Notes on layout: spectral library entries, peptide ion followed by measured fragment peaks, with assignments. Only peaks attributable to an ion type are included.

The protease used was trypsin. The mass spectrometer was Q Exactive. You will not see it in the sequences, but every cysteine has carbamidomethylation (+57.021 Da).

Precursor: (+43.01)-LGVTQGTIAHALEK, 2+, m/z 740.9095
[
214.118 → 100 (b2)
939.526 → 98 (y9)
1168.629 → 76 (y11)
129.102 → 61 (a1)
668.373 → 50 (y6)
285.192 → 45 (a3)
157.097 → 43 (b1)
313.187 → 41 (b3)
597.333 → 35 (y5)
1050.557 → 29 (y10-17)
1067.578 → 27 (y10)
584.819 → 26 (y11^2)
258.146 → 24 (y2-18)
460.277 → 24 (y4)
781.452 → 21 (y7)
882.499 → 21 (y8)
230.113 → 21 (internal TQ)
147.113 → 18 (y1)
276.155 → 16 (y2)
662.863 → 15 (y13^2)
414.234 → 15 (b4)
371.229 → 13 (y3-18)
1324.731 → 13 (y13)
525.785 → 8 (y10-17^2)
396.223 → 8 (b4-18)
389.238 → 7 (y3)
130.086 → 5 (y1-17)
1151.606 → 5 (y11-17)
243.133 → 4 (internal LE)
201.123 → 4 (internal VT)
]
Match probability: 0.90

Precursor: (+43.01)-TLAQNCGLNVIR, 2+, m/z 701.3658
[
945.496 → 100 (y8)
240.134 → 81 (b2-18)
175.119 → 57 (y1)
1073.550 → 53 (y9)
1144.588 → 49 (y10)
831.456 → 45 (y7)
671.419 → 42 (y6)
258.145 → 38 (b2)
501.315 → 36 (y4)
329.180 → 27 (b3)
288.203 → 22 (y2)
1056.520 → 22 (y9-17)
101.071 → 15 (Q immonium)
928.466 → 7 (y8-17)
387.272 → 7 (y3)
145.061 → 7 (b1)
614.398 → 5 (y5)
]
Match probability: 0.90

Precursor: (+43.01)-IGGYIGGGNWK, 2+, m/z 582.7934
[
129.102 → 100 (a1)
618.302 → 81 (y6)
271.140 → 68 (b3)
136.076 → 51 (Y immonium)
1008.490 → 38 (y10)
214.118 → 36 (b2)
731.380 → 30 (y7)
951.469 → 28 (y9)
171.113 → 22 (internal IG)
157.097 → 20 (b1)
228.134 → 20 (internal IGG)
159.092 → 19 (W immonium)
143.118 → 11 (internal IG-28)
278.114 → 11 (internal GGY)
147.112 → 9 (y1)
333.192 → 9 (y2)
]
Match probability: 0.85